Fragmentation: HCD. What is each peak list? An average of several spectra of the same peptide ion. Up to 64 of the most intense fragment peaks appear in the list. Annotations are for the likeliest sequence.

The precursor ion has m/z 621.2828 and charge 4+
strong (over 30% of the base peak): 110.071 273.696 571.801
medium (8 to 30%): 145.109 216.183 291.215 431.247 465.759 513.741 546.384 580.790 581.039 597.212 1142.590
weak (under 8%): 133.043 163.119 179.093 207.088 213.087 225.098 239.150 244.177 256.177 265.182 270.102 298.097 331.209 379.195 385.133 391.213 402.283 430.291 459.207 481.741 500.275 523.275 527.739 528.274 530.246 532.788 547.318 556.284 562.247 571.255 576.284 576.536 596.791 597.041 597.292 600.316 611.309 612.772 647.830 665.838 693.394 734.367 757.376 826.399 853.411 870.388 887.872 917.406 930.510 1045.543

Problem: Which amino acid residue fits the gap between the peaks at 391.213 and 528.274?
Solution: Between the peaks lies a gap of 137.061, matching histidine (H), for which the residue mass is 137.059.

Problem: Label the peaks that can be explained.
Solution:
y1	291.215
y3	546.384
y3^2	273.696
y4^2	331.209
y6^2	431.247
b1	244.177
b2	391.213
b3	528.274
b5	757.376
b5^2	379.195
b6	917.406
b6^2	459.207
b7^2	527.739
b8^2	571.255
y2-17	430.291
y3-17^2	265.182
y7-98	930.510
y7-98^2	465.759
y8-98	1045.543
y8-98^2	523.275
y9-98	1142.590
y9-98^2	571.801
y11-98^2	665.838
y12-98^2	734.367
b4-18	611.309
b6-64	853.411
b8-18^2	562.247
b9-18^2	612.772
a1	216.183
a3	500.275
parent-98^4	596.791
int(HS-18)	207.088
int(PD)	213.087
int(HS)	225.098
int(VR)	256.177
int(C(cam)H-28)	270.102
int(C(cam)H)	298.097
int(C(cam)HS)	385.133
imm(H)	110.071
imm(C(cam))	133.043
cleaved tag	145.109
parent-98^4 M+1	597.041
parent-98^4 M+2	597.292

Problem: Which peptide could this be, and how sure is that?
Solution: (itraq4)-VM(ox)HTQC(cam)HSTPDS(ph)AEDVRK(itraq4) - 0.99